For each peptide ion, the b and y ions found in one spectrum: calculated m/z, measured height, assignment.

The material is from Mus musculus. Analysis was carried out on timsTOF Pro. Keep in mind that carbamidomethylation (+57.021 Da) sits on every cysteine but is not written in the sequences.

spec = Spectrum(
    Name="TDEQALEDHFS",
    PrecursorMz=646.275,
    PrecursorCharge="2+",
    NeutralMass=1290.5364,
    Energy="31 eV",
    mz_array=np.array([346.124, 390.177, 474.183, 505.204, 545.220, 634.247, 658.304, 747.331, 818.368, 946.427, 1039.433, 1075.469]),
    intensity_array=np.array([49, 63, 46, 55, 83, 72, 26, 100, 68, 30, 22, 12]),
    annotation=["b3", "y3", "b4", "y4", "b5", "y5", "b6", "y6", "y7", "y8", "b9", "y9"]
)

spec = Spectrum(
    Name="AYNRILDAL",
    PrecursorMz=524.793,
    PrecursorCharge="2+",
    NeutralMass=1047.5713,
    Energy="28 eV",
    mz_array=np.array([349.151, 505.252, 544.334, 618.336, 731.420, 814.478, 846.447, 917.484, 977.541]),
    intensity_array=np.array([38, 43, 48, 36, 66, 32, 37, 100, 6]),
    annotation=["b3", "b4", "y5", "b5", "b6", "y7", "b7", "b8", "y8"]
)

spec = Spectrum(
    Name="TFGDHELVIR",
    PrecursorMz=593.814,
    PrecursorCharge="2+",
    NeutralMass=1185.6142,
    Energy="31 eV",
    mz_array=np.array([387.271, 421.172, 500.355, 558.231, 629.398, 687.273, 766.457, 800.357, 881.484, 899.426, 938.505]),
    intensity_array=np.array([100, 31, 87, 34, 46, 77, 62, 53, 48, 32, 51]),
    annotation=["y3", "b4", "y4", "b5", "y5", "b6", "y6", "b7", "y7", "b8", "y8"]
)

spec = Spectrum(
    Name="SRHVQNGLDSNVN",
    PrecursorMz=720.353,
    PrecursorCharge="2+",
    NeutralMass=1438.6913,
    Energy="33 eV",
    mz_array=np.array([346.172, 480.268, 608.326, 722.369, 779.391, 832.380, 892.475, 960.438, 1007.502, 1094.534]),
    intensity_array=np.array([87, 96, 67, 49, 32, 67, 76, 100, 67, 63]),
    annotation=["y3", "b4", "b5", "b6", "b7", "y8", "b8", "y9", "b9", "b10"]
)

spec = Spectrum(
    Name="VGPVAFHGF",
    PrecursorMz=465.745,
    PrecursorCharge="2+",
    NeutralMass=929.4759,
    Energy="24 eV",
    mz_array=np.array([360.167, 424.255, 507.235, 571.324, 578.272, 677.341, 708.383, 774.393, 831.415]),
    intensity_array=np.array([59, 33, 59, 29, 100, 49, 10, 56, 78]),
    annotation=["y3", "b5", "y4", "b6", "y5", "y6", "b7", "y7", "y8"]
)

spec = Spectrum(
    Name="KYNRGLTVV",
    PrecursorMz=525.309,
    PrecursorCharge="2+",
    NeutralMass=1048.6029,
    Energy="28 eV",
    mz_array=np.array([318.202, 406.208, 488.308, 562.310, 619.331, 644.409, 732.415, 758.452, 833.463, 921.515, 932.531]),
    intensity_array=np.array([7, 18, 15, 9, 16, 10, 54, 70, 100, 95, 43]),
    annotation=["y3", "b3", "y5", "b4", "b5", "y6", "b6", "y7", "b7", "y8", "b8"]
)

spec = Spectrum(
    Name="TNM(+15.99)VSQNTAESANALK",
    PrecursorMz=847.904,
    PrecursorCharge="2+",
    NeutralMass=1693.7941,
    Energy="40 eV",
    mz_array=np.array([363.133, 445.277, 462.202, 516.314, 549.234, 603.346, 677.292, 732.389, 791.335, 803.426, 892.383, 904.473, 963.420, 1018.516, 1092.463]),
    intensity_array=np.array([79, 56, 100, 66, 43, 86, 49, 54, 77, 83, 40, 47, 67, 56, 31]),
    annotation=["b3", "y4", "b4", "y5", "b5", "y6", "b6", "y7", "b7", "y8", "b8", "y9", "b9", "y10", "b10"]
)